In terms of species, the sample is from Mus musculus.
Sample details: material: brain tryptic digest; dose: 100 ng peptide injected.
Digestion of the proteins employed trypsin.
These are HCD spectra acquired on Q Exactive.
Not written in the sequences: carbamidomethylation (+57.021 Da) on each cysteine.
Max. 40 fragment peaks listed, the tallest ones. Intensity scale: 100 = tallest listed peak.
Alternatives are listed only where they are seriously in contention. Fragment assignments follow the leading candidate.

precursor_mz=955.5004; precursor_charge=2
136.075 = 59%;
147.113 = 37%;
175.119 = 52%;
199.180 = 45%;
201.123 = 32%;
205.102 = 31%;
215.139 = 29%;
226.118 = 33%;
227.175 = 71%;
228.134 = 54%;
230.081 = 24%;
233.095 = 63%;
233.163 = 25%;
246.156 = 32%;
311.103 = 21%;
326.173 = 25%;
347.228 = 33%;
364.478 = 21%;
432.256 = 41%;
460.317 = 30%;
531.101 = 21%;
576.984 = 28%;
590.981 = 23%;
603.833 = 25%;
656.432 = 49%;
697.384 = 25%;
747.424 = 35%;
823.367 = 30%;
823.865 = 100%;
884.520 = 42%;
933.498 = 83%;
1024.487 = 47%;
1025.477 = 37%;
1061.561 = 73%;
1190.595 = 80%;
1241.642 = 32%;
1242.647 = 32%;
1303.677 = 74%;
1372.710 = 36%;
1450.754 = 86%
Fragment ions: 175.119 y1 | 246.156 y2 | 432.256 y4 | 933.498 y9 | 1061.561 y10 | 1190.595 y11 | 1303.677 y12 | 1450.754 y13 | 233.095 b2 | 205.102 a2
First choice: TMVQFLEQGETTLSVAR [99%]
Modified residues: none | Elemental formula: C82H136N22O28S | Monoisotopic mass: 1908.9615 Da | Error: +12.9 ppm | Source protein: Oxaloacetate tautomerase Fahd2a, mitochondrial (Fahd2a, Q3TC72) | Position in protein: 65-81 | Species: Mus musculus | Neutral mass: 1908.986 Da | Order taken from the database: T1-M2, V3-Q4, G9-L13, S14-V15